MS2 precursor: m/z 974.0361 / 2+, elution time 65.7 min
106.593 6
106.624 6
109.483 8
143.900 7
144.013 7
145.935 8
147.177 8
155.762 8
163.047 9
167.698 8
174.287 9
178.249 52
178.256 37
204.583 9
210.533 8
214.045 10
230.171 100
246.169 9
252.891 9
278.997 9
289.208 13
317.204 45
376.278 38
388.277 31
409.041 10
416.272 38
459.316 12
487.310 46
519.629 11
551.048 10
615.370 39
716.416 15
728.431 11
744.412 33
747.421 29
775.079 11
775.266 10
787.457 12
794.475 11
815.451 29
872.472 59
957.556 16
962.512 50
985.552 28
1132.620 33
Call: [TMT6plex]-SVAQEAGISQGNAEK[TMT6plex]
Conf.: 0.99
Alternatives: none
Mods: a TMT 6/10/11-plex tag on the N-terminus and a TMT 6/10/11-plex tag on K15; Theoretical neutral mass: 1946.0475 Da; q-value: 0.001; Protein's organism: Desulfitobacterium hafniense
Fragment assignments:
intact tag	230.171
a(1)	289.208
b(1)	317.204
y(1)	376.278
a(2)	388.277
b(2)	416.272
a(3)	459.316
b(3)	487.310
b(4)	615.370
a(5)	716.416
b(5)	744.412
y(5)	747.421
a(6)	787.457
b(6)	815.451
b(7)	872.472
a(8)	957.556
y(7)	962.512
b(8)	985.552
y(9)	1132.620

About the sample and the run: This one is from Desulfitobacterium hafniense DCB-2. Sample details: strain: DCB-2; material: cells; extract: OFF-Gel peptide fraction; fraction: 02. The proteins underwent trypsin digestion. Note that the data were acquired on Orbitrap Fusion Lumos with HCD fragmentation.